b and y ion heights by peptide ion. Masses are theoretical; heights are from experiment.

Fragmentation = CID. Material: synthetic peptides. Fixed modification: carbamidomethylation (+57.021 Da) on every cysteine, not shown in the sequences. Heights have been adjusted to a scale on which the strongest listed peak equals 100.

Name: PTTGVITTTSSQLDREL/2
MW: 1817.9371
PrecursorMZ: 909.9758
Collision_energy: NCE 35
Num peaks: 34
300.155 1 b3
357.177 4 b4
417.246 17 y3
456.245 21 b5
524.767 1 y9 2+
532.273 15 y4
569.329 23 b6
625.815 1 y11 2+
645.357 16 y5
670.377 10 b7
682.357 2 y12 2+
731.891 2 y13 2+
760.402 2 y14 2+
771.425 9 b8
773.415 12 y6
779.907 18 b15 2+
810.926 5 y15 2+
844.429 70 b16 2+
860.447 26 y7
861.449 15 y16 2+
872.472 6 b9
947.479 37 y8
959.504 3 b10
1046.536 2 b11
1048.527 40 y9
1149.575 44 y10
1174.595 5 b12
1250.622 100 y11
1287.679 4 b13
1363.706 65 y12
1402.706 11 b14
1462.775 5 y13
1519.796 8 y14
1620.844 6 y15

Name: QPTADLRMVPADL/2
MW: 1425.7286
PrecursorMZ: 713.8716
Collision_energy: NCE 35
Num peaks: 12
247.129 4 y2
415.219 100 y4
514.287 4 y5
590.811 6 b11 2+
601.316 2 y11 2+
645.328 4 y6
648.324 10 b12 2+
649.842 4 y12 2+
801.429 4 y7
914.513 6 y8
1012.524 27 b9
1029.540 2 y9

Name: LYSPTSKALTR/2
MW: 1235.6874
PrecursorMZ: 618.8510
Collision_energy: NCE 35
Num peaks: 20
276.167 2 y2
277.155 8 b2
338.211 3 y6 2+
364.187 7 b3
389.251 7 y3
437.261 34 y8 2+
460.288 9 y4
461.239 2 b4
481.271 100 b9 2+
531.795 1 b10 2+
562.287 19 b5
588.383 6 y5
675.415 9 y6
776.462 6 y7
777.414 2 b7
848.451 1 b8
873.515 41 y8
960.547 32 y9
961.535 11 b9
1062.583 3 b10

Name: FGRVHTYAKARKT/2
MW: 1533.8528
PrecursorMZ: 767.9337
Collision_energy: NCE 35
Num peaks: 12
361.198 3 b3
566.307 2 b10 2+
644.357 17 b11 2+
694.399 1 y12 2+
708.405 100 b12 2+
837.494 2 y7
932.474 2 b8
938.542 2 y8
1060.569 2 b9
1075.601 2 y9
1131.606 2 b10
1174.669 4 y10

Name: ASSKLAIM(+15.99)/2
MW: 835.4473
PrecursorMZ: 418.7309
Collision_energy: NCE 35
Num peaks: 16
159.076 22 b2
166.053 32 y1
246.108 2 b3
279.137 47 y2
279.666 5 b6 2+
339.696 10 y6 2+
350.174 8 y3
374.203 7 b4
383.212 16 y7 2+
463.258 15 y4
487.287 9 b5
558.325 53 b6
591.353 12 y5
671.409 78 b7
678.385 100 y6
765.417 7 y7

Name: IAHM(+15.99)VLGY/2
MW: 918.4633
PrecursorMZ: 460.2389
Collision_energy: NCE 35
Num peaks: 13
182.081 43 y1
239.103 73 y2
322.187 2 b3
341.191 4 b6 2+
352.187 18 y3
369.702 8 b7 2+
451.255 28 y4
469.223 3 b4
568.291 25 b5
598.291 2 y5
681.375 100 b6
735.349 2 y6
738.397 44 b7

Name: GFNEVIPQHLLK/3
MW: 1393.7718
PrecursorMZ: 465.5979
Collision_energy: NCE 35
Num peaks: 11
205.097 8 b2
319.140 1 b3
368.229 22 y6 2+
424.771 8 y7 2+
448.183 3 b4
474.305 5 y8 2+
538.827 7 y9 2+
547.251 3 b5
595.848 100 y10 2+
660.335 2 b6
735.451 8 y6

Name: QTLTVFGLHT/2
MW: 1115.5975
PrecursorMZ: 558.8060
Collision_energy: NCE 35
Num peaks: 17
230.114 7 b2
257.124 11 y2
343.198 4 b3
370.208 4 y3
387.711 1 y7 2+
427.230 68 y4
444.245 7 b4
494.777 2 y9 2+
499.277 15 b9 2+
543.314 5 b5
574.298 100 y5
673.367 50 y6
690.382 2 b6
774.414 22 y7
860.488 2 b8
887.499 16 y8
988.546 1 y9

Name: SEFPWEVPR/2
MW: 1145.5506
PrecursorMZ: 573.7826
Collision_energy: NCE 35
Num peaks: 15
175.119 2 y1
217.082 19 b2
272.172 14 y2
364.150 27 b3
371.240 9 y3
392.211 33 y6 2+
461.203 2 b4
465.745 100 y7 2+
500.283 4 y4
647.282 2 b5
686.362 4 y5
776.325 7 b6
783.415 81 y6
875.393 15 b7
930.483 28 y7

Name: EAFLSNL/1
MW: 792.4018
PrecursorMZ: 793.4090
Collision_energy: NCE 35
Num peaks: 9
246.145 7 y2
333.177 22 y3
348.155 52 b3
446.261 52 y4
461.239 64 b4
548.271 100 b5
593.329 90 y5
662.314 98 b6
664.366 6 y6